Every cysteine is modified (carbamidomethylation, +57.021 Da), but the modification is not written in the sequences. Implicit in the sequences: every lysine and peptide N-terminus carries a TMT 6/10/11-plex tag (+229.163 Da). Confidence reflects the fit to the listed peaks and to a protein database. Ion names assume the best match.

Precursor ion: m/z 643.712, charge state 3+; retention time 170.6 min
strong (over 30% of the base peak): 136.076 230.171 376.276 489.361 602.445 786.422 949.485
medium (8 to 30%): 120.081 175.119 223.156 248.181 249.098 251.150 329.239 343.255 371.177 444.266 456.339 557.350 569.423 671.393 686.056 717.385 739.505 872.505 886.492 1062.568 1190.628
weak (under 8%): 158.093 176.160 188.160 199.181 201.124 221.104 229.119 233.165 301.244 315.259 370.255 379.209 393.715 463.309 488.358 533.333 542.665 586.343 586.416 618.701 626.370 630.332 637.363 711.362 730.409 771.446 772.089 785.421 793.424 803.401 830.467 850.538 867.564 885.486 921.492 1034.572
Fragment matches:
376.276  y1
489.361  y2
602.445  y3
739.505  y4
370.255  y4²⁺
867.564  y5
329.239  b1
444.266  b2
557.350  b3
671.393  b4
786.422  b5
949.485  b6
1062.568  b7
1190.628  b8
850.538  y5-NH3
301.244  a1
921.492  a6
1034.572  a7
201.124  internal DL-CO
223.156  internal HI-CO
229.119  internal DL
251.150  internal HI
379.209  internal LQH
136.076  immonium Y
230.171  whole tag
Proposed sequence: VDLNDYLQHILK [99%]
Mods: only the fixed ones; Chemical formula: C83[13C]8H147N19[15N]2O24; Calculated monoisotopic mass: 1928.1137 Da; Explained intensity: 70%; Backbone bonds with an ion: 11 of 11; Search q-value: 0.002; Protein match: Coatomer subunit beta (COPB1, P53618); Location: 860-871; Measured neutral mass: 1928.114 Da; Termini: one end was not made by the enzyme; Stretches of unproven order: none

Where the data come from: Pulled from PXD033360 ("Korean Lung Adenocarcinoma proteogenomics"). This one is from Homo sapiens. The sample: material: lung tissue; clinical group: never-smoker lung adenocarcinoma without EGFR or ALK alteration; extract: tryptic peptides, high-pH reversed-phase fraction, global proteome; fraction: 18. Enzyme: trypsin. Run on Q Exactive, fragmented with HCD.